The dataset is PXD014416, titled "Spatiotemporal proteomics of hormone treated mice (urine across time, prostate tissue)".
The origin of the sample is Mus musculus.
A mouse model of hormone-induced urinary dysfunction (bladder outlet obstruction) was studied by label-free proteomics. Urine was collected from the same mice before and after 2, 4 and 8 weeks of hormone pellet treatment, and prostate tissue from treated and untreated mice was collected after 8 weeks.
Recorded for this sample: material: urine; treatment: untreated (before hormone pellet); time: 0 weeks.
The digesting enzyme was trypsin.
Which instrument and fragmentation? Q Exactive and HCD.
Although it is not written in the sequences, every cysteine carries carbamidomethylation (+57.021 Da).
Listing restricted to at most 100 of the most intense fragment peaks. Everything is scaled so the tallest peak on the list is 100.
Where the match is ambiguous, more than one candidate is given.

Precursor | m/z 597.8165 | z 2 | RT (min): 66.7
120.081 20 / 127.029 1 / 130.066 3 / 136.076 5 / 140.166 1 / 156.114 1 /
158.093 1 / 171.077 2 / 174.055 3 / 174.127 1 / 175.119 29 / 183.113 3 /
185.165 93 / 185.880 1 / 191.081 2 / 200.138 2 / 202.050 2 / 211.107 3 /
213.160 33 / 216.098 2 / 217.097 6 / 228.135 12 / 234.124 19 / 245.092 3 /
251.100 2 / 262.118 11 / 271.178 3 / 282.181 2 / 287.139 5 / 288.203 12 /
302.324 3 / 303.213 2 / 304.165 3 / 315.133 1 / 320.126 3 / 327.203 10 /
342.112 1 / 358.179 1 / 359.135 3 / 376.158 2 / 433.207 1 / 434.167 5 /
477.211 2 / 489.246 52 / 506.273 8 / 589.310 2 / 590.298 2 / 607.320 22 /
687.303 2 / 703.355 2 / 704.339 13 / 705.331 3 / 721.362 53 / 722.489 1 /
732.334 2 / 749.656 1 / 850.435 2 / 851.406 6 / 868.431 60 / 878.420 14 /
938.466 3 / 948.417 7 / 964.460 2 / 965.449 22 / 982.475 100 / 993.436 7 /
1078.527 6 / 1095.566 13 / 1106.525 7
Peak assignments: 175.119 -> y1 +R; 288.203 -> y2 +I; 506.273 -> y3 +W[Dioxidation]; 607.320 -> y4 +T; 304.165 -> y4++; 721.362 -> y5 +N; 868.431 -> y6 +F; 982.475 -> y7 +N; 1095.566 -> y8 +L; 213.160 -> b2 +VL; 327.203 -> b3 +N; 158.093 -> y1-NH3; 271.178 -> y2-NH3; 489.246 -> y3-NH3; 590.298 -> y4-NH3; 703.355 -> y5-H2O; 704.339 -> y5-NH3; 851.406 -> y6-NH3; 964.460 -> y7-H2O; 965.449 -> y7-NH3; 1078.527 -> y8-NH3; 185.165 -> a2; 589.310 -> precursor-NH3++; 200.138 -> int LN-CO; 216.098 -> int NT; 228.135 -> int LN; 234.124 -> int NF-CO; 262.118 -> int NF; 320.126 -> int TW[Dioxidation]; 433.207 -> int TW[Dioxidation]I; 434.167 -> int NTW[Dioxidation]; 477.211 -> int NFNT; 120.081 -> imm(F)
Leading candidate: VLNFNTW[Dioxidation]IR
Assignment confidence: highly likely
Monoisotopic mass: 1193.6193 Da
Precursor error: -0.7 ppm
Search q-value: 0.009
Order taken from the database: none